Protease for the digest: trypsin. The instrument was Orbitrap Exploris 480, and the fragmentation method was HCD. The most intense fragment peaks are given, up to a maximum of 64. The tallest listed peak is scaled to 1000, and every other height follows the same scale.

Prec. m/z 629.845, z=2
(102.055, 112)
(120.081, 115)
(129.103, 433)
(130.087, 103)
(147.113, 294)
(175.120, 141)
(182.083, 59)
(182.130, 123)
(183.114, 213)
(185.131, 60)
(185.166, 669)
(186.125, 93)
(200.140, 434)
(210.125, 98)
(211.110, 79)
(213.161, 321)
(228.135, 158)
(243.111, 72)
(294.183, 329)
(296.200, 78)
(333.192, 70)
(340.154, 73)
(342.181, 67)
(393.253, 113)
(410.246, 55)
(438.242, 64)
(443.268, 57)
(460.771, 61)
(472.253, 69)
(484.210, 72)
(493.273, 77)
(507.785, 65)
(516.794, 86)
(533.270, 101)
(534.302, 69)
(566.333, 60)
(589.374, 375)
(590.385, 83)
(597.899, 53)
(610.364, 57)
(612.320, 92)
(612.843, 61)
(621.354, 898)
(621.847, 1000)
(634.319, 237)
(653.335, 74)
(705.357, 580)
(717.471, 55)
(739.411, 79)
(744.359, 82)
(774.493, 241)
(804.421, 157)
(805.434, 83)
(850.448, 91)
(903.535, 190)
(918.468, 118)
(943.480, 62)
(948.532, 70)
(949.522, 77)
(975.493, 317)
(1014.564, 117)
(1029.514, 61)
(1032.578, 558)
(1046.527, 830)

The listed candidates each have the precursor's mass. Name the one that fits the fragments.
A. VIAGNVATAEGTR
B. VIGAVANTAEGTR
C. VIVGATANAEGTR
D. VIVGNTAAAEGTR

A; VIAGNVATAEGTR.

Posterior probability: 0.99
Peaks accounted for: 175.120 y1 | 333.192 y3 | 533.270 y5 | 634.319 y6 | 705.357 y7 | 804.421 y8 | 918.468 y9 | 975.493 y10 | 1046.527 y11 | 213.161 b2 | 438.242 b5-NH3 | 185.166 a2 | 243.111 internal AGN | 342.181 internal AGNV | 102.055 Imm-E